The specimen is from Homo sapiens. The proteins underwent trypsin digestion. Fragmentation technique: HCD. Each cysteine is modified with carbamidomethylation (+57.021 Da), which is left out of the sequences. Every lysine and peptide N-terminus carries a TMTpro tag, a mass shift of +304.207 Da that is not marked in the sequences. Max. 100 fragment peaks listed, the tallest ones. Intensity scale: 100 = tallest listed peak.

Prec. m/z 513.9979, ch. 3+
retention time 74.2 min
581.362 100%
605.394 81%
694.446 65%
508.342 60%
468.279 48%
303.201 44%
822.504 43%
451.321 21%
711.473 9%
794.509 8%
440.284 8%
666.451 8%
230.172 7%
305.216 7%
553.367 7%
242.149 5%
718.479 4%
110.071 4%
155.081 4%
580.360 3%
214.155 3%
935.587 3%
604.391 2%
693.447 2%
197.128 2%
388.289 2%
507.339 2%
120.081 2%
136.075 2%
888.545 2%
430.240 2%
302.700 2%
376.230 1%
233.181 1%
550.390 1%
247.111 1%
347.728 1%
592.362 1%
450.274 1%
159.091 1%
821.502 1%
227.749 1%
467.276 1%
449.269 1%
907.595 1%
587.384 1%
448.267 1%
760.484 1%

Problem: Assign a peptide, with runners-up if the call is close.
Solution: YLLQLPGK
Chance of being right: 99%

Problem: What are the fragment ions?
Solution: Y immonium = 136.075; PG internal = 155.081; LQ-CO internal = 214.155; LQ internal = 242.149; y3++ = 303.201; intact tag = 305.216; a1+ = 440.284; y1+ = 451.321; b1+ = 468.279; y2+ = 508.342; a2+ = 553.367; b2+ = 581.362; y3-H2O+ = 587.384; y3+ = 605.394; a3+ = 666.451; b3+ = 694.446; y4+ = 718.479; a4+ = 794.509; b4+ = 822.504; a5+ = 907.595; b5+ = 935.587

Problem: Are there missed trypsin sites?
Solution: None were missed.

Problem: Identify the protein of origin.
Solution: Geranylgeranyl pyrophosphate synthase (GGPS1, O95749), residues 18 to 25.